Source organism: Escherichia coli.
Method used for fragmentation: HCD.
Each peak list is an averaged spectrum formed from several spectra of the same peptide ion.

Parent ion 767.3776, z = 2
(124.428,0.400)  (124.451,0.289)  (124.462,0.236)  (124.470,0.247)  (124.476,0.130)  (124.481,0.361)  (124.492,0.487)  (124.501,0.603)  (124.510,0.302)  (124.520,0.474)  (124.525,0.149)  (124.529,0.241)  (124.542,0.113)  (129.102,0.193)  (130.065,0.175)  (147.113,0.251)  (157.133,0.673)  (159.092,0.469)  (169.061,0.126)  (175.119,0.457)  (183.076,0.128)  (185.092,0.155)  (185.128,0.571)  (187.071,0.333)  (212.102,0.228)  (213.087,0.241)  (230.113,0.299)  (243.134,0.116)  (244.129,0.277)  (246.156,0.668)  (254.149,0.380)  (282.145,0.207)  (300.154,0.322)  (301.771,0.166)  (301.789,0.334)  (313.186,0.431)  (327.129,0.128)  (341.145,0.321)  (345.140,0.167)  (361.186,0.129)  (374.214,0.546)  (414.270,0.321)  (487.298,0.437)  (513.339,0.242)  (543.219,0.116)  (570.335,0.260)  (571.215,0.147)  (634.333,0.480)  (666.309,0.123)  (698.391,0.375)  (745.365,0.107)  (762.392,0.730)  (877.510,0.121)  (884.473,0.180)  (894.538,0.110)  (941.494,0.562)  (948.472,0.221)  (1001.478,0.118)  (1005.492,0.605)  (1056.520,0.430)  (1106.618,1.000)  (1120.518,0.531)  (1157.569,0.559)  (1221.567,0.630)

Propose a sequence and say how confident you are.
LAQTDGWQM(+15.99)LQAR, very strong

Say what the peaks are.
157.133 a2; 159.092 imm. W; 175.119 y1; 185.128 b2; 246.156 y2; 313.186 b3; 327.129 int(QTD-H2O); 345.140 int(QTD); 374.214 y3; 487.298 y4; 570.335 y5-CH4SO; 634.333 y5; 666.309 y11-H2O++; 698.391 y6-CH4SO; 745.365 y6-NH3; 762.392 y6; 884.473 y7-CH4SO; 941.494 y8-CH4SO; 948.472 y7; 1005.492 y8; 1056.520 y9-CH4SO; 1120.518 y9; 1157.569 y10-CH4SO; 1221.567 y10

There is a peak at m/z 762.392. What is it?
m/z 762.392 is assigned as y6, that is, the last 6 residues (QMLQAR), charge 1+.